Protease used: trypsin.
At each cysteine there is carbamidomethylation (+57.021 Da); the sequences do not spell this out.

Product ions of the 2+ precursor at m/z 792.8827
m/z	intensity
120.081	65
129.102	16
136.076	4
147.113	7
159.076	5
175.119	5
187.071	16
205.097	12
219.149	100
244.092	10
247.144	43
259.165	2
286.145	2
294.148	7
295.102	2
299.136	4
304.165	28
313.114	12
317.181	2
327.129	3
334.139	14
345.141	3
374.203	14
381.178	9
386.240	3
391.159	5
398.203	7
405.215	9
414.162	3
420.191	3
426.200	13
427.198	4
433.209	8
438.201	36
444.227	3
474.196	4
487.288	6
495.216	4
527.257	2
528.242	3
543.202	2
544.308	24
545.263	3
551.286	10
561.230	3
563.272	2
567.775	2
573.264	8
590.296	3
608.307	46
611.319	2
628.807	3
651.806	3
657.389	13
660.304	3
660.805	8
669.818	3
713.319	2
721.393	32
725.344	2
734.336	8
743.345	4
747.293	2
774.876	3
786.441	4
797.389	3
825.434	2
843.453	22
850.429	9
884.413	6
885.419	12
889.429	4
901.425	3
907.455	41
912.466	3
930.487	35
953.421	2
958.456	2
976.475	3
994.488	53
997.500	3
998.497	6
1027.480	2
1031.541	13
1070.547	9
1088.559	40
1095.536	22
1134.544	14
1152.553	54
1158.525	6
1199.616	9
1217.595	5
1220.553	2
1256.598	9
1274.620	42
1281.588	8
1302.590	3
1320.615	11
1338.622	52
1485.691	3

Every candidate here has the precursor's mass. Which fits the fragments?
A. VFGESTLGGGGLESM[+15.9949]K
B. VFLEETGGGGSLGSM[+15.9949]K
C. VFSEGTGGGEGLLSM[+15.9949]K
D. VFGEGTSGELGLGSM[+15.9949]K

D. b and y ions matched to peaks: 13 for A, 10 for B, 10 for C and 20 for D.

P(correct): 0.99
Fragment annotation: 147.113 -> y1, 294.148 -> y2, 381.178 -> y3, 438.201 -> y4, 551.286 -> y5, 608.307 -> y6, 721.393 -> y7, 850.429 -> y8, 907.455 -> y9, 994.488 -> y10, 1095.536 -> y11, 1152.553 -> y12, 1281.588 -> y13, 1338.622 -> y14, 669.818 -> y14++, 1485.691 -> y15, 743.345 -> y15++, 247.144 -> b2, 304.165 -> b3, 433.209 -> b4, 129.102 -> y1-H2O, 317.181 -> y3-CH4SO, 374.203 -> y4-CH4SO, 420.191 -> y4-H2O, 487.288 -> y5-CH4SO, 544.308 -> y6-CH4SO, 590.296 -> y6-H2O, 657.389 -> y7-CH4SO, 843.453 -> y9-CH4SO, 930.487 -> y10-CH4SO, 976.475 -> y10-H2O, 1031.541 -> y11-CH4SO, 1088.559 -> y12-CH4SO, 1134.544 -> y12-H2O, 567.775 -> y12-H2O++, 1217.595 -> y13-CH4SO, 1274.620 -> y14-CH4SO, 1320.615 -> y14-H2O, 660.805 -> y14-H2O++, 734.336 -> y15-H2O++, 573.264 -> b6-H2O, 660.304 -> b7-H2O, 219.149 -> a2, 405.215 -> a4, 159.076 -> GT internal, 187.071 -> GE internal, 205.097 -> FG internal, 244.092 -> GEG internal, 334.139 -> FGE internal, 345.141 -> GEGT internal, 391.159 -> FGEG internal, 120.081 -> imm F